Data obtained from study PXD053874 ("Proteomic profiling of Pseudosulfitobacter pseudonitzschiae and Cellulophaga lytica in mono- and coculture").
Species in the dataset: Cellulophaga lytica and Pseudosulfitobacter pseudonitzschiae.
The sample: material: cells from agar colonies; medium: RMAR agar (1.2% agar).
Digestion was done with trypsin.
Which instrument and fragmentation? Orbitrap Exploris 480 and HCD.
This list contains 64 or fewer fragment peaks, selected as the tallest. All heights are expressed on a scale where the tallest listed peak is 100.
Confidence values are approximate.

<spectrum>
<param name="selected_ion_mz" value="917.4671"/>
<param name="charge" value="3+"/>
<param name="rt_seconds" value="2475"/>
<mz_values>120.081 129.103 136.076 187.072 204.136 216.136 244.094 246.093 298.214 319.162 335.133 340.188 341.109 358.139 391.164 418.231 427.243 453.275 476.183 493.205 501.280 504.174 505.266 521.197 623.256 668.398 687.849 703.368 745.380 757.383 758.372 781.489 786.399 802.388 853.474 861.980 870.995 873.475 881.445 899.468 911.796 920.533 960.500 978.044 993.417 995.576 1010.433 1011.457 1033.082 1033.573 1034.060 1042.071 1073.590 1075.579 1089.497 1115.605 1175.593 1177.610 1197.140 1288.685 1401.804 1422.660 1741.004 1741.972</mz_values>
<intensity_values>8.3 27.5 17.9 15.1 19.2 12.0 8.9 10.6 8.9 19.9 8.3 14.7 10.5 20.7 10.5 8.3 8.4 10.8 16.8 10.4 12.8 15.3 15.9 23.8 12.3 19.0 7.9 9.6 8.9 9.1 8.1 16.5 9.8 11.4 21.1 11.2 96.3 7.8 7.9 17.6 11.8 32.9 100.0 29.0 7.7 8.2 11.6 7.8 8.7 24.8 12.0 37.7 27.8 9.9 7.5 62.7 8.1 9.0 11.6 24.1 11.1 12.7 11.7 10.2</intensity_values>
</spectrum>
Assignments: 204.14 y2, 319.16 y3, 418.23 y4, 505.27 y5, 960.50 y10, 1073.59 y11, 1401.80 y14, 1741.00 y17, 871.00 y17(2+), 920.53 y18(2+), 978.04 y19(2+), 1042.07 y20(2+), 1115.61 y21(2+), 1197.14 y22(2+), 187.07 b2, 244.09 b3, 358.14 b4, 521.20 b5, 1010.43 b9, 129.10 y1-H2O, 745.38 y8-NH3, 861.98 y17-H2O(2+), 1033.57 y20-NH3(2+), 341.11 b4-NH3, 504.17 b5-NH3, 493.21 a5, 911.80 precursor-NH3(3+), 216.14 internal-SK, 340.19 internal-PLE, 391.16 internal-FQD, 453.28 internal-PLEI, 668.40 internal-PLEISK, 120.08 Imm-F, 136.08 Imm-Y
Best candidate: ADGNYFQDVPLEISKLPTGSLSVN[Deamidated]GK
How sure: 99%
Modifications: deamidation on N24 | Chemical formula: C122H192N30O42 | Precursor mass error: -0.6 ppm | Backbone bonds with an ion: 15 of 25 | Protein: Peptidase M28 (Celly_3141, F0RE03) | Position in protein: 90-115 | Protein's organism: Cellulophaga lytica | Observed mass: 2749.379 Da | Residues whose order the peaks leave open: A1-D2, P10-E12, I13-K15, P17-L21, G25-K26